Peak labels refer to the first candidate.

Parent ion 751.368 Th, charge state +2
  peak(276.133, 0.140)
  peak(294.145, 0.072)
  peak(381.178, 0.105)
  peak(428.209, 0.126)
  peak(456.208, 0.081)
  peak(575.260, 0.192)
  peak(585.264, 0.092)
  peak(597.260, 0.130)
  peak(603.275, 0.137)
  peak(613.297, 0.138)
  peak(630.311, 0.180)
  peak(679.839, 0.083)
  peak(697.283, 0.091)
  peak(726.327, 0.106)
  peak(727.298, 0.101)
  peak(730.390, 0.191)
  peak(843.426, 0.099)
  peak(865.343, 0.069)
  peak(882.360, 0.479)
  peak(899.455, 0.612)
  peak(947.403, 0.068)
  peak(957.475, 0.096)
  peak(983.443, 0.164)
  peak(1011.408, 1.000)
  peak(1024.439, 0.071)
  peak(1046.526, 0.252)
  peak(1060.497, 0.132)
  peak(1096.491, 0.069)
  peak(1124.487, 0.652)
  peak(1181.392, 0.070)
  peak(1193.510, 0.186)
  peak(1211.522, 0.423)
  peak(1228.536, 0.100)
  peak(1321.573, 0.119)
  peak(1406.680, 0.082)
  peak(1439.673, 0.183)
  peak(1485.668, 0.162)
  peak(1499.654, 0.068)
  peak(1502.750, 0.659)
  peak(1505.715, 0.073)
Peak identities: {"899.455": "y9", "1046.526": "y10", "456.208": "b5", "603.275": "b6", "613.297": "y6-NH3", "585.264": "b6-H2O", "428.209": "a5"}
Candidate peptides:
* SGPDVFPATPGSQNK (weak, 60%)
Measured neutral mass: 1500.721 Da

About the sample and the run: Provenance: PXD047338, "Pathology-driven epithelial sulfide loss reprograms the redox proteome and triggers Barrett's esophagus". The sample material stems from Homo sapiens. Recorded for this sample: material: esophageal biopsy. Cleaved with trypsin. Instrument: timsTOF Pro 2.